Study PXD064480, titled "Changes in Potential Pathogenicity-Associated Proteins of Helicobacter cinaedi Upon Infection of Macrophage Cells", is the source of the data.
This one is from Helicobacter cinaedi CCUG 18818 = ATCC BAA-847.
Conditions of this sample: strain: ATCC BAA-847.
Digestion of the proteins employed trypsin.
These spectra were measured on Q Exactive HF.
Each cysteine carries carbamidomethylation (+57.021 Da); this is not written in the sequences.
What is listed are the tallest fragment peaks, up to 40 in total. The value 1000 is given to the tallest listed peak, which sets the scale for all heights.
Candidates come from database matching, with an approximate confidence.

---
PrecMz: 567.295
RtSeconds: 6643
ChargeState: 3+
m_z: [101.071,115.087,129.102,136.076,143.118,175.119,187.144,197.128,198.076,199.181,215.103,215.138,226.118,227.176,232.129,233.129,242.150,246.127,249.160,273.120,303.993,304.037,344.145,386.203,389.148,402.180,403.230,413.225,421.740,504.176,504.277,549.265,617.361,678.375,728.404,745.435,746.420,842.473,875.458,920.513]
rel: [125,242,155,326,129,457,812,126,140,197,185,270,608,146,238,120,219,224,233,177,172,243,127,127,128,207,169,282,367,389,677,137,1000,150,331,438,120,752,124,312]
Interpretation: IQCLDDLPQITLDR - 0.99
Modified residues: only the fixed ones; Calculated monoisotopic mass: 1698.8611 Da; Matched intensity: 62%; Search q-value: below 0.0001; From protein: Inorganic pyrophosphatase (ppa, A0ABN0BBK3); Protein positions: 119-132; Neutral mass: 1698.863 Da; Stretches of unproven order: I1-Q2, L4-L7, P8-Q9, L12-D13
Peak assignments: 617.361 y5 | 187.144 int IT-CO | 842.473 y7 | 504.277 y4 | 226.118 int PQ | 175.119 y1 | 504.176 int CLDD | 421.740 y7^2 | 413.225 y7-NH3^2 | 215.138 int IT | 242.150 b2 | 402.180 b3 | 273.120 y2-NH3 | 403.230 y3 | 389.148 int CLD | 344.145 int LDD | 386.203 y3-NH3 | 197.128 int IT-H2O | 101.071 Q immonium